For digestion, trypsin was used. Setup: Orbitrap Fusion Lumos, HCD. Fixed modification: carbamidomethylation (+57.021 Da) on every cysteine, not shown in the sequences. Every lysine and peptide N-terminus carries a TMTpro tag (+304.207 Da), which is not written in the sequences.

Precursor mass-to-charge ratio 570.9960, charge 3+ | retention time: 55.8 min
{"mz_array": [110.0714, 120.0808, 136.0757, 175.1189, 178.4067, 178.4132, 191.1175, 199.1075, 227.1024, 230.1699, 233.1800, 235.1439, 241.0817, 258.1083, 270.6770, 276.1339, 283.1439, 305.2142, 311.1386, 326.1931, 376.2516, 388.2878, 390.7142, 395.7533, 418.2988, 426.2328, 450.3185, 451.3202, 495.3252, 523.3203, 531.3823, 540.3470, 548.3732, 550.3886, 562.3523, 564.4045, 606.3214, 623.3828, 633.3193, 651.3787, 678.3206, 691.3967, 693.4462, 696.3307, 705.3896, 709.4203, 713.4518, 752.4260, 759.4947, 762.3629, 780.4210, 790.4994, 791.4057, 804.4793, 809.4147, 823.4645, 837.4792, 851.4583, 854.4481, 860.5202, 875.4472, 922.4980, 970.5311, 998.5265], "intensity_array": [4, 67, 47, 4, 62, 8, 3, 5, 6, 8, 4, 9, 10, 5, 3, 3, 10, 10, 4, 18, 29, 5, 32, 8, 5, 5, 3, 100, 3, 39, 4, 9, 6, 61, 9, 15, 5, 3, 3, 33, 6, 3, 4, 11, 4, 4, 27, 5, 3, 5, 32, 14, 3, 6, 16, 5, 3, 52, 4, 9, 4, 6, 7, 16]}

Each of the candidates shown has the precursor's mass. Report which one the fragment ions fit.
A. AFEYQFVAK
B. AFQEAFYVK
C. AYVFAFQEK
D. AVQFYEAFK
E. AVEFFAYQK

Choice B, AFQEAFYVK.

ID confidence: 99%
Explained peaks: y1 at 451.3202; imm. F at 120.0808; y2 at 550.3886; b5 at 851.4583; imm. Y at 136.0757; b2 at 523.3203; b3 at 651.3787; b4 at 780.4210; b1 at 376.2516; y3 at 713.4518; b6 at 998.5265; internal FY-CO at 283.1439; cleaved tag at 305.2142; y4 at 860.5202; a6 at 970.5311; a5 at 823.4645; internal QE at 258.1083; a4 at 752.4260; internal FY at 311.1386; internal FQ at 276.1339; a2 at 495.3252; a3 at 623.3828